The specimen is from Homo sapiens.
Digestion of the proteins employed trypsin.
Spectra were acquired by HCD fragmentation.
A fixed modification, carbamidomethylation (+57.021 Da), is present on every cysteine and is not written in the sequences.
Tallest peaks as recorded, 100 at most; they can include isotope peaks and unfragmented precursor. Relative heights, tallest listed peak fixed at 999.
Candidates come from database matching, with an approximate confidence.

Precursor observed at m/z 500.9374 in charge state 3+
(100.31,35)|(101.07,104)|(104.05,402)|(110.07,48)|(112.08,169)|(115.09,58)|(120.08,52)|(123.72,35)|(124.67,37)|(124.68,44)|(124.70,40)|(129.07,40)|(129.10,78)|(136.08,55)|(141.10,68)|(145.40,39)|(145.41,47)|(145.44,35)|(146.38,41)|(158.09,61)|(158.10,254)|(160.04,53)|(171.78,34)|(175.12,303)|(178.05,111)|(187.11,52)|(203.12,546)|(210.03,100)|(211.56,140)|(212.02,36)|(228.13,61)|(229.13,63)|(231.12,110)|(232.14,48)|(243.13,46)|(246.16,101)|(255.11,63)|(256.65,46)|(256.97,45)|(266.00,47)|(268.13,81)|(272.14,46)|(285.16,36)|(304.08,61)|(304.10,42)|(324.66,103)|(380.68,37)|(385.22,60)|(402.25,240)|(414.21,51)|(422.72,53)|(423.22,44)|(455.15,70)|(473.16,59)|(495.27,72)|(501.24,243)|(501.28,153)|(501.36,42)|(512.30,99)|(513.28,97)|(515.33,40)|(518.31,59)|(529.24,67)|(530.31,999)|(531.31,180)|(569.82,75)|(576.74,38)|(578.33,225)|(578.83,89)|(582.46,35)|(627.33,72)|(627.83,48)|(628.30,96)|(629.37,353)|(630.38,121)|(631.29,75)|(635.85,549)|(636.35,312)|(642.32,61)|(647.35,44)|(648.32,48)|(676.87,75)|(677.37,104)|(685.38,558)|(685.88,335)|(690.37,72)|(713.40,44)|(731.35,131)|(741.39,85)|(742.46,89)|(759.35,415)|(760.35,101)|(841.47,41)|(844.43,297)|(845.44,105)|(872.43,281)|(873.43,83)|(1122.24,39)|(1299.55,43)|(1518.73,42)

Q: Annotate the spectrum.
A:
175.12	y1 +R
246.16	y2 +A
402.25	y3 +K(+27.99)
530.31	y4 +Q
629.37	y5 +V
742.46	y6 +L
578.33	y9++ +REQ
635.85	y10++ +D
685.38	y11++ +V
231.12	b2 +MV
631.29	b5 +DRE
759.35	b6 +Q
872.43	b7 +L
158.09	y1-NH3
229.13	y2-NH3
385.22	y3-NH3
512.30	y4-H2O
513.28	y4-NH3
569.82	y9-NH3++
627.33	y10-NH3++
676.87	y11-NH3++
203.12	a2
731.35	a6
844.43	a7
228.13	internal VQ
272.14	internal DR
285.16	internal QK(+27.99)
414.21	internal REQ
529.24	internal DREQ
101.07	immonium Q
104.05	immonium M
531.31	y4 M+1
578.83	y9++ M+1
627.83	y10-NH3++ M+1
630.38	y5 M+1
636.35	y10++ M+1
677.37	y11-NH3++ M+1
685.88	y11++ M+1
760.35	b6 M+1
845.44	a7 M+1
873.43	b7 M+1

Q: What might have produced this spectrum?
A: MVDREQLVQK(+27.99)AR
Assignment confidence: highly likely